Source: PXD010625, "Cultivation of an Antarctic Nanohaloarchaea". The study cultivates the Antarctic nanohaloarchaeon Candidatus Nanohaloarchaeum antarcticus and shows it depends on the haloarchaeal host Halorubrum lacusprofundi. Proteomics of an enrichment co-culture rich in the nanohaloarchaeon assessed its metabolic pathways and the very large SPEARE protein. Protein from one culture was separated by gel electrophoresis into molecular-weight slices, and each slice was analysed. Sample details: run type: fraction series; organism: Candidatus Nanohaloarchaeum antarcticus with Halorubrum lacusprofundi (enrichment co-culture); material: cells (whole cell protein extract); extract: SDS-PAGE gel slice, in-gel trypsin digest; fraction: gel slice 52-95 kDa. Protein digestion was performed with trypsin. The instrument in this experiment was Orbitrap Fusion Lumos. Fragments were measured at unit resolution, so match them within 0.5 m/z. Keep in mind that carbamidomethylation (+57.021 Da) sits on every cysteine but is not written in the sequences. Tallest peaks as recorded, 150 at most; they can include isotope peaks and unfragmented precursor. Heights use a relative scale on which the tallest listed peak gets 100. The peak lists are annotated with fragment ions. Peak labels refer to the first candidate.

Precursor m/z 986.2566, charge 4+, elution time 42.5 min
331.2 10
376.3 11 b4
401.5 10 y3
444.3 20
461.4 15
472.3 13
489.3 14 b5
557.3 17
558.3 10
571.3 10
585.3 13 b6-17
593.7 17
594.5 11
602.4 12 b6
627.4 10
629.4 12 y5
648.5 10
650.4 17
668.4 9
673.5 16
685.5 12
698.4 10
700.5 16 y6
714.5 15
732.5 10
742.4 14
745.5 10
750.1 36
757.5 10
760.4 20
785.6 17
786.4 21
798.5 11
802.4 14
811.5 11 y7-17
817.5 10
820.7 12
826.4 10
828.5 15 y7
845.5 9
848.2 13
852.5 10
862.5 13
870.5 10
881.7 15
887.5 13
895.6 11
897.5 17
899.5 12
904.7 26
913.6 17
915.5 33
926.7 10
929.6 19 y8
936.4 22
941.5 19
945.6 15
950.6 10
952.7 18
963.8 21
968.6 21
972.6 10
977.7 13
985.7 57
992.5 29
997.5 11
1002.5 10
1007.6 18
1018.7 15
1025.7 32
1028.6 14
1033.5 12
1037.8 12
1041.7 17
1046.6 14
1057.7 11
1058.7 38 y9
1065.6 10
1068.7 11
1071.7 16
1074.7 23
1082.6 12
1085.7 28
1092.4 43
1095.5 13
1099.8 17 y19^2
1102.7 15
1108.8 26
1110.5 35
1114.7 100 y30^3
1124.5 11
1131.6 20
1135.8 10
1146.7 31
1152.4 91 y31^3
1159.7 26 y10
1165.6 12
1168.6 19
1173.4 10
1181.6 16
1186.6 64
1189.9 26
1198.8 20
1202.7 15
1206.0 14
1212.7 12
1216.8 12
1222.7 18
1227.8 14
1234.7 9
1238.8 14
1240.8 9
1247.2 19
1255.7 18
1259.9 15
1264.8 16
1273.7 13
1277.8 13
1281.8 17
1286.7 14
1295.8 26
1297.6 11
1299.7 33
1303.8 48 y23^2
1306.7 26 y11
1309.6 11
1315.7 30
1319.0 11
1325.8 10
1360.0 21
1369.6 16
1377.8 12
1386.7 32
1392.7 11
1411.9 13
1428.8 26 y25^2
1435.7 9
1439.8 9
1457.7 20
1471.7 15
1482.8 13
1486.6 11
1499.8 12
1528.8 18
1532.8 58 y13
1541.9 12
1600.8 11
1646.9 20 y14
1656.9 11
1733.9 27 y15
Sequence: FGGNIIGAIQDHISGTYLLTHSNPEFTETQALDLLR
Certainty: 0.99
Runners-up: none
PTMs: none
Elemental formula: C176H273N47O56
Mass error: +0.3 ppm
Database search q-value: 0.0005
Observed mass: 3940.997 Da
Order taken from the database: F1-N4, G7-D11, H12-I13, S14-Y17, L18-H21, P24-E25, L32-D33, L34-R36